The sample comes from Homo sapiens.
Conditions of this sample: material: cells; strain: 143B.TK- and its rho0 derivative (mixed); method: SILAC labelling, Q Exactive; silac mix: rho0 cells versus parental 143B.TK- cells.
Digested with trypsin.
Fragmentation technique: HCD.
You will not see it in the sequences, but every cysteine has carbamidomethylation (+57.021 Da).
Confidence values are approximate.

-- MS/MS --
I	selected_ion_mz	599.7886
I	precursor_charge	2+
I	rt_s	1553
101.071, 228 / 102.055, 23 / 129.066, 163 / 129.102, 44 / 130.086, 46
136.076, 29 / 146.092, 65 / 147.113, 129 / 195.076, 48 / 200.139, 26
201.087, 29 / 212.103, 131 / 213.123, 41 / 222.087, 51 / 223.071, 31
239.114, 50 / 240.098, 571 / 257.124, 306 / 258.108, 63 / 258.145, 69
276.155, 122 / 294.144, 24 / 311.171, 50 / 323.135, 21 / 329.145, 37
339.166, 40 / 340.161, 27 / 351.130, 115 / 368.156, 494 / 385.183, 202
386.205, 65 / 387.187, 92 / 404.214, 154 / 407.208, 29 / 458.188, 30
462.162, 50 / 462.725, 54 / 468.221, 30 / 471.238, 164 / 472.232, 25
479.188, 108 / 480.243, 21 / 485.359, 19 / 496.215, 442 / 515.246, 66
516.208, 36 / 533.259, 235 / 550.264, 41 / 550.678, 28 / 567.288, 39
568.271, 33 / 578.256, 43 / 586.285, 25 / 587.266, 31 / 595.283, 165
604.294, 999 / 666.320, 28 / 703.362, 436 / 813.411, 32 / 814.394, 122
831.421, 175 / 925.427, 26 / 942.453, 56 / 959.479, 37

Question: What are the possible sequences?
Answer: (-17.03)-QQQQVAEQEK [very strong]

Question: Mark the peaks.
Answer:
- 147.113: y1
- 276.155: y2
- 404.214: y3
- 533.259: y4
- 604.294: y5
- 703.362: y6
- 831.421: y7
- 959.479: y8
- 480.243: y8++
- 240.098: b2
- 368.156: b3
- 496.215: b4
- 595.283: b5
- 666.320: b6
- 129.102: y1-H2O
- 130.086: y1-NH3
- 258.145: y2-H2O
- 386.205: y3-H2O
- 387.187: y3-NH3
- 515.246: y4-H2O
- 586.285: y5-H2O
- 587.266: y5-NH3
- 813.411: y7-H2O
- 814.394: y7-NH3
- 407.208: y7-H2O++
- 942.453: y8-NH3
- 471.238: y8-H2O++
- 222.087: b2-H2O
- 223.071: b2-NH3
- 351.130: b3-NH3
- 479.188: b4-NH3
- 578.256: b5-NH3
- 212.103: a2
- 340.161: a3
- 468.221: a4
- 567.288: a5
- 201.087: int. AE
- 257.124: int. QQ
- 258.108: int. EQ
- 329.145: int. AEQ
- 385.183: int. QQQ
- 458.188: int. AEQE
- 101.071: immonium Q
- 102.055: immonium E

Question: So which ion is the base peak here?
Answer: mz=604.294; ion=y5; description=the last 5 residues (AEQEK), charge 1+

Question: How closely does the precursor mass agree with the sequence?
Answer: We calculate m/z 599.7886, so the error is +0.1 ppm.

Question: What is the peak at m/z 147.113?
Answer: m/z 147.113 represents y1, namely the last residue (K), charge 1+.